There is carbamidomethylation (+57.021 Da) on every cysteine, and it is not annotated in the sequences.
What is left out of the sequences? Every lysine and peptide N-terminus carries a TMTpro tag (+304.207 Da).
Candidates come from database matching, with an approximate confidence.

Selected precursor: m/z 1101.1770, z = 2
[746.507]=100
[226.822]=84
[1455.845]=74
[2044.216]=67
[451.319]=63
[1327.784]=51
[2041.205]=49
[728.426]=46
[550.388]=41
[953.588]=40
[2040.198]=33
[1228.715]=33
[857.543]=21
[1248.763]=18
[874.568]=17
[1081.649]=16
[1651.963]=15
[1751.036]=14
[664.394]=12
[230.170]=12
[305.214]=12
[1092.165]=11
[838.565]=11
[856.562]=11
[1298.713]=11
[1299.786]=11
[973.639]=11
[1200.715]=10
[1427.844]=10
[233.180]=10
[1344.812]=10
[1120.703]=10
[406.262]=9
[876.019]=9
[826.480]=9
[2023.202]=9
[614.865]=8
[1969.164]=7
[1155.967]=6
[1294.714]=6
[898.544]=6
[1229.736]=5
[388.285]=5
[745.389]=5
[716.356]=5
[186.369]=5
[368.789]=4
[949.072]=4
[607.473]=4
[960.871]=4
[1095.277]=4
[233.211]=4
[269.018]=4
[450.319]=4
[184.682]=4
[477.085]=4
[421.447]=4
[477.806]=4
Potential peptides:
* TKDQFVQPVVK: 0.99
Mass error: -0.3 ppm
Intensity explained: 64%
Bond coverage: 9 of 10
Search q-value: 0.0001
Observed mass: 2200.339 Da
Ion assignments:
- y4, 746.507
- b7, 1455.845
- y1, 451.319
- b6, 1327.784
- b7++, 728.426
- y2, 550.388
- b3, 953.588
- b5, 1228.715
- y5-NH3, 857.543
- y8, 1248.763
- y5, 874.568
- b4, 1081.649
- b9, 1651.963
- b10, 1751.036
- b6++, 664.394
- tag ion, 305.214
- prec-H2O++, 1092.165
- b2, 838.565
- a6, 1299.786
- y6, 973.639
- a5, 1200.715
- a7, 1427.844
- y7, 1120.703
- b1, 406.262
- b10++, 876.019
- b9++, 826.480
- b5++, 614.865
- y10++, 898.544

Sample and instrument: The enzyme used for digestion was trypsin. Acquisition instrument: Orbitrap Fusion Lumos.